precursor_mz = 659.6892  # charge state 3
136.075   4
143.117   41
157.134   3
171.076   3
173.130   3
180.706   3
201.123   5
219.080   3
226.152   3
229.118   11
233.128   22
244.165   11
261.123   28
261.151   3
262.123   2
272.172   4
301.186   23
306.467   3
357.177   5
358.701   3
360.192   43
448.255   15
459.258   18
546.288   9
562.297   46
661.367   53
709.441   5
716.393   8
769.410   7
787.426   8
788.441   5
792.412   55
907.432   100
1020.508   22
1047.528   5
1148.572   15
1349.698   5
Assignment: GIPYVVSLGALDMVNFGPK
Confidence: 0.99
Elemental formula: C92H145N21O25S
Monoisotopic mass: 1976.0441 Da
Error: +0.8 ppm
Explained intensity: 90%
Backbone bonds with an ion: 11 of 18
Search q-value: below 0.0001
Source protein: Uncharacterized protein (SMACR_01553, A0A8S9A366)
Taxon: Sordaria macrospora
Residues the ladder does not order: G1-S7, P18-K19
Ions assigned:
imm Y 136.075
a2 143.117
int(SL-CO) 173.130
int(SL) 201.123
y2-H2O 226.152
int(LD) 229.118
int(PY-CO) 233.128
y2 244.165
int(PY) 261.123
y3 301.186
int(GALD) 357.177
int(PYV) 360.192
y4 448.255
int(PYVV) 459.258
y10²⁺ 546.288
y5 562.297
y6 661.367
b7 716.393
y7 792.412
y8 907.432
y9 1020.508
y11 1148.572

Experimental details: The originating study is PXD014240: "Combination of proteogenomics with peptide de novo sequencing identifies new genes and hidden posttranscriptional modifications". Sample species: Sordaria macrospora. Experimental condition: strain: R19027 (wild type); genotype: wild type; genome: PRJNA391581; material: mycelium; time: 7 days; medium: BMM liquid medium; method: trypsin digestion, pH 8. The sample was digested using trypsin.